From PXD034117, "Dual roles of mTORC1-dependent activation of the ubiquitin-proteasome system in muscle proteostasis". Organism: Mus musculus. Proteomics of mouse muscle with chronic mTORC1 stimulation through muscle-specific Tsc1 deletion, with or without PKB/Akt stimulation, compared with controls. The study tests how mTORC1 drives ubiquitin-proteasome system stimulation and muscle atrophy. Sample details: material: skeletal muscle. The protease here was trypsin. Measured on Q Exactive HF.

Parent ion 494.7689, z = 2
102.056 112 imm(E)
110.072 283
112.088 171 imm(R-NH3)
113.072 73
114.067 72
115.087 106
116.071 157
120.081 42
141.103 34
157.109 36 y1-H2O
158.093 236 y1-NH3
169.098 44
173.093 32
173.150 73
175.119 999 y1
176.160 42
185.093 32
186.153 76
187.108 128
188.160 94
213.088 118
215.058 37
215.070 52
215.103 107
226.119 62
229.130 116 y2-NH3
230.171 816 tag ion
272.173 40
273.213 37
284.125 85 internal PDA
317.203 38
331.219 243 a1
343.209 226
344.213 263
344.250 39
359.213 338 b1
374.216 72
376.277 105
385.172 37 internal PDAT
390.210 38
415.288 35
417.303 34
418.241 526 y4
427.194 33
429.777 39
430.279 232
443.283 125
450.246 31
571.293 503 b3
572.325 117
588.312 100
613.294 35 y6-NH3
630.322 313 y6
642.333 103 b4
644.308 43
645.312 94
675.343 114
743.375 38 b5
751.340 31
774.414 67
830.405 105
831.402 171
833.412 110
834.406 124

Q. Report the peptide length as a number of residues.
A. 7 residues long.

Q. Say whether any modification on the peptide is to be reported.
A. Yes; a TMT 6/10/11-plex tag on the N-terminus.

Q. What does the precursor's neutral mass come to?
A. The neutral mass is 987.523 Da, from (m/z − 1.00728) × 2.

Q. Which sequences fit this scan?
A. {"[TMT6plex]-EPDATAR": "90%"}

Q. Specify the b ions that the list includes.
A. b1, b3, b4 and b5.

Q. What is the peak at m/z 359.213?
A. m/z 359.213 represents b1, namely the first residue (E), charge 1+.

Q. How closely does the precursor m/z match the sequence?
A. m/z (calc) = 494.7667; error = +4.5 ppm.

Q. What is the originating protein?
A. CCA tRNA nucleotidyltransferase 1, mitochondrial (Trnt1, Q8K1J6), residues 355 to 361.